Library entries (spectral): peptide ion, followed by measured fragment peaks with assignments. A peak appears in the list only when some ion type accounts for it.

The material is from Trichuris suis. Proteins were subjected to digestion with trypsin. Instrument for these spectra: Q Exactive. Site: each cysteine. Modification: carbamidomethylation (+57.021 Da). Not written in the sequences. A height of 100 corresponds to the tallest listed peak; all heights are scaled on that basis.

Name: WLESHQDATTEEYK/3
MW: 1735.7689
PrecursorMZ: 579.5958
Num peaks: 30
129.102 96 y1-18
130.087 30 y1-17
136.076 46 immonium Y
147.113 41 y1
159.092 100 immonium W
213.087 7 internal TE-18
225.098 19 internal SH
231.098 6 internal TE
266.125 6 internal HQ
272.176 34 a2
292.165 7 y2-18
310.176 47 y2
353.155 9 internal SHQ
360.140 7 internal TEE
421.209 15 y3-18
439.221 13 y3
568.259 14 y4
611.274 18 y10(2+)
654.790 12 y11(2+)
669.308 19 y5
710.306 19 y12-18(2+)
719.309 8 y12(2+)
770.360 17 y6
775.852 17 y13(2+)
781.351 7 b6
841.398 18 y7
879.366 9 b7-17
956.419 28 y8
1067.455 13 y9-17
1084.479 19 y9
Assignment confidence: 0.99